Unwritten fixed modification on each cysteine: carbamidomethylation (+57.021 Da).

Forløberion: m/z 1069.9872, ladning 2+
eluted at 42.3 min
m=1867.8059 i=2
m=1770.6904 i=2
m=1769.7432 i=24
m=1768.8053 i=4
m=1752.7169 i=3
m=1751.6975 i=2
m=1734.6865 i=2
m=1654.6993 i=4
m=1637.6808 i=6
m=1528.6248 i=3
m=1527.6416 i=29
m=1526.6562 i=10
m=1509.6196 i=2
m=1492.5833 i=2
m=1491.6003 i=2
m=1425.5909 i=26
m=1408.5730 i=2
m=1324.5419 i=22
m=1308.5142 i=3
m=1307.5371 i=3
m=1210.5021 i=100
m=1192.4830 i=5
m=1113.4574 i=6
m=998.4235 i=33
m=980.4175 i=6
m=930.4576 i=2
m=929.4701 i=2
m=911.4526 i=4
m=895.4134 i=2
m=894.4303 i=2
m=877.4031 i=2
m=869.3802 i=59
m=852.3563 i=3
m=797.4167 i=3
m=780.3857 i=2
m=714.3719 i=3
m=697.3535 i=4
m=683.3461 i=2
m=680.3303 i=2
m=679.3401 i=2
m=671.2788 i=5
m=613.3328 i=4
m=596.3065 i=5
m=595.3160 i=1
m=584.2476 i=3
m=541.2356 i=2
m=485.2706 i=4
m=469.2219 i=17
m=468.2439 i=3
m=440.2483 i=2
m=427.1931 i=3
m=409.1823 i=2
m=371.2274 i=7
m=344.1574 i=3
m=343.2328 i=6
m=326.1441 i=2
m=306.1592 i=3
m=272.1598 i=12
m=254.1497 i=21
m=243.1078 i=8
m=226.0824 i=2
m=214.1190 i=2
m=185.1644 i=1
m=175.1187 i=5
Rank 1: ASLVNQTTNPDEPTSDYMR (99%)
Modified residues: none; Calculated mass: 2137.9586 Da; Precursor mass error: +0.6 ppm; Intensity explained: 78%; Backbone bonds with an ion: 15 of 18; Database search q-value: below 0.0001; Organism: Sordaria macrospora
Labelled peaks:
m/z 175.12: y_1
m/z 306.16: y_2
m/z 469.22: y_3
m/z 584.25: y_4
m/z 671.28: y_5
m/z 869.38: y_7
m/z 998.42: y_8
m/z 1113.46: y_9
m/z 1210.50: y_10
m/z 1324.54: y_11
m/z 1425.59: y_12
m/z 1654.70: y_14
m/z 1867.81: y_16
m/z 272.16: b_3
m/z 371.23: b_4
m/z 485.27: b_5
m/z 613.33: b_6
m/z 714.37: b_7
m/z 929.47: b_9
m/z 852.36: y_7-NH3
m/z 980.42: y_8-H2O
m/z 1192.48: y_10-H2O
m/z 1408.57: y_12-NH3
m/z 1509.62: y_13-NH3
m/z 1637.68: y_14-NH3
m/z 254.15: b_3-H2O
m/z 468.24: b_5-NH3
m/z 595.32: b_6-H2O
m/z 596.31: b_6-NH3
m/z 697.35: b_7-NH3
m/z 797.42: b_8-H2O
m/z 911.45: b_9-H2O
m/z 343.23: a_4
m/z 214.12: internal-VN
m/z 243.11: internal-NQ
m/z 326.14: internal-NQT-H2O
m/z 344.16: internal-NQT

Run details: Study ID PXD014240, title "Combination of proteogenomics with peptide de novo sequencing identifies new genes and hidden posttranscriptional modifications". The biological material was derived from Sordaria macrospora. The sample: strain: R19027 (wild type); genotype: wild type; genome: PRJNA391581; material: mycelium; time: 7 days; medium: BMM liquid medium; method: trypsin digestion, pH 8. For digestion, trypsin was used.